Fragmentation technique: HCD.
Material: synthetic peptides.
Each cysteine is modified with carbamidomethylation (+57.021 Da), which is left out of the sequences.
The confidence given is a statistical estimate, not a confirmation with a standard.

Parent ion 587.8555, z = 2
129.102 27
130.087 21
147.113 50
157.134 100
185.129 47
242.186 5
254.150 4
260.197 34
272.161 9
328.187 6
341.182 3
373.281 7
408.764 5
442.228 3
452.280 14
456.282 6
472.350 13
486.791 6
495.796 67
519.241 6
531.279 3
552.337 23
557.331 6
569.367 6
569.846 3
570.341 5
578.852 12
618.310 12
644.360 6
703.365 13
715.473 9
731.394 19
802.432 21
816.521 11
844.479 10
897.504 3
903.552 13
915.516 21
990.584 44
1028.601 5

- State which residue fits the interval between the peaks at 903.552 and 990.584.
  The difference is 87.032, which corresponds to serine (S), residue mass 87.032.

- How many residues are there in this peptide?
  The peptide has 11 residues.

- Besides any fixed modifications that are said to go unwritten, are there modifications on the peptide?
  None to report.

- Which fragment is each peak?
  129.102 = y1-18, 130.087 = y1-17, 147.113 = y1, 157.134 = a2, 185.129 = b2, 242.186 = y2-18, 254.150 = b3-18, 260.197 = y2, 272.161 = b3, 328.187 = DVI internal, 341.182 = b4-18, 373.281 = y3, 408.764 = y7^2+, 442.228 = b5-18, 452.280 = y8^2+, 456.282 = KDVI internal, 472.350 = y4, 486.791 = y9-18^2+, 495.796 = y9^2+, 552.337 = y10^2+, 569.367 = y5-18, 578.852 = precursor-18^2+, 703.365 = b7, 715.473 = y6, 802.432 = b8, 816.521 = y7, 897.504 = b9-18, 903.552 = y8, 915.516 = b9, 990.584 = y9, 1028.601 = b10

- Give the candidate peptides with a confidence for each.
  ALSSTKDVIIK
Certainty: 0.99
Close rivals: none close

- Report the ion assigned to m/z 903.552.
  The signal at m/z 903.552 is annotated y8: the last 8 residues (STKDVIIK), charge 1+.

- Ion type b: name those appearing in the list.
  b2, b3, b7, b8, b9 and b10.

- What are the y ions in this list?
  y1, y2, y3, y4, y6, y7, y8, y9 and y10.